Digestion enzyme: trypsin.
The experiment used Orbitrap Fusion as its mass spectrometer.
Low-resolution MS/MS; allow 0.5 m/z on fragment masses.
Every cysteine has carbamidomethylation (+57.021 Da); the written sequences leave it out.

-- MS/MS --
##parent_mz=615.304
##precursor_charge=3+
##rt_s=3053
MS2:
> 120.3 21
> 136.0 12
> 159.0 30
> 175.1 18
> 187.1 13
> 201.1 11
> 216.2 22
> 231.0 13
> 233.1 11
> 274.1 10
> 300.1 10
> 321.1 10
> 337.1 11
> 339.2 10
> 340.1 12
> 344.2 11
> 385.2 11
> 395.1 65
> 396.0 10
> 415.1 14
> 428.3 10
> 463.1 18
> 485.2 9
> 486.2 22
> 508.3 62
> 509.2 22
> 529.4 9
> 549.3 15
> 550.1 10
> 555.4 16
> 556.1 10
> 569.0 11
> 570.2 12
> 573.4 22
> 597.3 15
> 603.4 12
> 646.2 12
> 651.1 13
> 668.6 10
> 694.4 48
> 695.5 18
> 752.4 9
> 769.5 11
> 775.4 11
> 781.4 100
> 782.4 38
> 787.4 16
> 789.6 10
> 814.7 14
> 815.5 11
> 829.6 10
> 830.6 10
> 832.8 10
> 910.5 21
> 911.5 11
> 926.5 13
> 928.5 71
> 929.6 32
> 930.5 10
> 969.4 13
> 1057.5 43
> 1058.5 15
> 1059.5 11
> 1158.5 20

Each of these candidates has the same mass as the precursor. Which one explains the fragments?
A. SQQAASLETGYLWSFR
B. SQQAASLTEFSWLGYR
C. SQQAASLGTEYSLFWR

Option B. Matched fragment ions of the b and y series: 10 for A, 16 for B and 9 for C.

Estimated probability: 99%
Fragment matches: 175.1: y1; 395.1: y3; 508.3: y4; 694.4: y5; 781.4: y6; 928.5: y7; 1057.5: y8; 529.4: y8(2+); 1158.5: y9; 216.2: b2; 344.2: b3; 415.1: b4; 486.2: b5; 573.4: b6; 787.4: b8; 321.1: y2-17; 910.5: y7-18; 385.2: b8-18(2+); 136.0: Y immonium; 159.0: W immonium; 396.0: y3 isotope; 509.2: y4 isotope; 695.5: y5 isotope; 782.4: y6 isotope; 929.6: y7 isotope; 1058.5: y8 isotope